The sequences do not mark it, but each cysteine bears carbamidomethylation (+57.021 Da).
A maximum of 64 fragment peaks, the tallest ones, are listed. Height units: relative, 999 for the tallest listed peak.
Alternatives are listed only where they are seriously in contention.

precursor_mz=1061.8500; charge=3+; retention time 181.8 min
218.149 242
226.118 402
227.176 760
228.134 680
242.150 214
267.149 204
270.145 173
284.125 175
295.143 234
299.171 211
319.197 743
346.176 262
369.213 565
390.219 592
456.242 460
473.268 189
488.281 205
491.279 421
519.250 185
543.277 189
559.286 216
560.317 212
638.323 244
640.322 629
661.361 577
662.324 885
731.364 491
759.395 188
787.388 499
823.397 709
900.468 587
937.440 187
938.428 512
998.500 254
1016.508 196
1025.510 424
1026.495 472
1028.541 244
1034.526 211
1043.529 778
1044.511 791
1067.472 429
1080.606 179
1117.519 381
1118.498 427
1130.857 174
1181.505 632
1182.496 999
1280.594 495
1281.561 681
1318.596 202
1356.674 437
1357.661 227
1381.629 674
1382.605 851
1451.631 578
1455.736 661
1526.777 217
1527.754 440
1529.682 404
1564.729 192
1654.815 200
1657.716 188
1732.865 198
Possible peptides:
* KDPEGLFLQDNVVAQFTVDEN(+0.98)GQM(+15.99)TATAK: fairly confident
Elemental formula: C137H215N35O50S
Error: +6.4 ppm
Protein: Retinol binding protein 4 (RBP4, H0ZEM3)
Protein positions: 70-98
Taxon: Taeniopygia guttata
Measured neutral mass: 3182.528 Da
Order not fixed by the main ion series: K1-E4, G5-L6, D10-V12, G22-Q23, T25-A26, A28-K29
Matched peaks:
* 218.15 = y2
* 226.12 = b2-18
* 242.15 = internal LQ
* 284.13 = internal PEG
* 299.17 = internal VAQ
* 319.20 = y3
* 473.27 = y5-18
* 491.28 = y5
* 638.32 = y6
* 640.32 = b6
* 759.40 = y8-64
* 787.39 = b7
* 823.40 = y8
* 900.47 = b8
* 938.43 = y9
* 1028.54 = b9
* 1067.47 = y10
* 1118.50 = y11-64
* 1182.50 = y11
* 1281.56 = y12
* 1356.67 = b12
* 1357.66 = y25(2+)
* 1382.61 = y13
* 1455.74 = b13
* 1526.78 = b14
* 1529.68 = y14
* 1654.82 = b15
* 1657.72 = y15

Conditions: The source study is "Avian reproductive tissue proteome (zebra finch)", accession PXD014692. The material is from Taeniopygia guttata. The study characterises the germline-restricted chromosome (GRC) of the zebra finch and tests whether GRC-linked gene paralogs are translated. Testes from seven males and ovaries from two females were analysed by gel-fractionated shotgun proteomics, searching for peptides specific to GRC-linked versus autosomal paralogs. Sample details: run type: fraction series; extract: RIPA buffer protein extract, SDS-PAGE in-gel tryptic digest. enzyme=trypsin. Acquisition: HCD on Q Exactive.